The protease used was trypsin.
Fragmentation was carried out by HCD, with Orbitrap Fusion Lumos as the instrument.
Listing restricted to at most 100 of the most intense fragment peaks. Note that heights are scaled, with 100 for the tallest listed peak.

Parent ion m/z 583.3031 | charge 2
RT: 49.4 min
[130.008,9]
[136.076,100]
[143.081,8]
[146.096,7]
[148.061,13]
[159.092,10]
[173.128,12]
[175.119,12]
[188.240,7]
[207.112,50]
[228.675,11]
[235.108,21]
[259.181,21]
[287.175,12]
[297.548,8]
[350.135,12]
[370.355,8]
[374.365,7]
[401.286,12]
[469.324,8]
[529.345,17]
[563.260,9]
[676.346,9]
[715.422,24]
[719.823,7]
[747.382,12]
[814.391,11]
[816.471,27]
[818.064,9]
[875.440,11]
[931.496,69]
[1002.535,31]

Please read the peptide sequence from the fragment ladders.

Neutral mass 1164.592 Da (precursor m/z 583.3031, 2+).

y series, C-terminal end first, starting from the mass of water plus a proton (19.018):
y1 175.119: +156.101 = R
y3 401.286: +226.167 = tentatively L/I + L/I
y4 529.345: +128.059 = Q
y5 715.422: +186.077 = W
y6 816.471: +101.049 = T
y7 931.496: +115.025 = D
y8 1002.535: +71.039 = A
The whole peptide (MH+) lies 163.06 above the last y ion, matching Y

b ladder as read from the N-terminus, with a proton (1.007) as the base:
b2 235.108: +234.101 = a mass that would fit A + Y, or F + S, or H + P
b3 350.135: +115.027 = D

Combined: YADTWQ[gap 226.167]R. These steps give only the mass of each gap.

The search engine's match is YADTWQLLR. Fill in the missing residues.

The gap of 226.167 is LL, calculated 226.168.
Peptide mass: 1164.593 Da (calculated).

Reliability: 0.99
Fragment assignments:
Imm-Y: 136.08
y7: 931.50
a2: 207.11
y8: 1002.54
y6: 816.47
y5: 715.42
b2: 235.11
y4: 529.35
y1: 175.12
b3: 350.14
y3: 401.29
Imm-W: 159.09